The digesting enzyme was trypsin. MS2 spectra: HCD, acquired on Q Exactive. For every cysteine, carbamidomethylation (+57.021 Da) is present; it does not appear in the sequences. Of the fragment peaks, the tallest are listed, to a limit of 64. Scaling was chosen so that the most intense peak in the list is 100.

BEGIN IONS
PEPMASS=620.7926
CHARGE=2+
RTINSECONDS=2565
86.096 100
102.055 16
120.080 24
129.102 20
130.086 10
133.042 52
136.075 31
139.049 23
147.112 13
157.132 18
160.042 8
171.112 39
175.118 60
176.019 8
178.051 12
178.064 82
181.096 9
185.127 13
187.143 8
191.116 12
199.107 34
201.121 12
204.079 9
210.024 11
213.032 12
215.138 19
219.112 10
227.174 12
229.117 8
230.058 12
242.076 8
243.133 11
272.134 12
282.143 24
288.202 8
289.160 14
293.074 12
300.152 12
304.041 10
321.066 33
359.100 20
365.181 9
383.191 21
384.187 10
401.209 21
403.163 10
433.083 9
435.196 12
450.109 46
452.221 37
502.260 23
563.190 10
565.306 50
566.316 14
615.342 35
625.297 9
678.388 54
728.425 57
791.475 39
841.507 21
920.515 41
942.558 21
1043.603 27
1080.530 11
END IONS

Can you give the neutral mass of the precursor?
Applying (m/z − 1.00728) × 2 yields 1239.571 Da.

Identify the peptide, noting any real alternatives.
CCELLLYNR
Probability correct: 0.99

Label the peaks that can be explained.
{"175.118": "y1", "289.160": "y2", "452.221": "y3", "565.306": "y4", "678.388": "y5", "791.475": "y6", "920.515": "y7", "321.066": "b2", "450.109": "b3", "563.190": "b4", "272.134": "y2-NH3", "435.196": "y3-NH3", "133.042": "a1", "293.074": "a2", "215.138": "EL-CO internal", "227.174": "LL internal", "243.133": "EL internal", "403.163": "CEL internal", "86.096": "immonium L/I", "102.055": "immonium E", "136.075": "immonium Y"}
Apparently also in the isolation window: TPTTILLTPER, charge 2, m/z 621.36; its peaks: b2 199.107, b3 300.152, y3 401.209, y4 502.260, y5 615.342, y6 728.425, y7 841.507, y8 942.558, y9 1043.603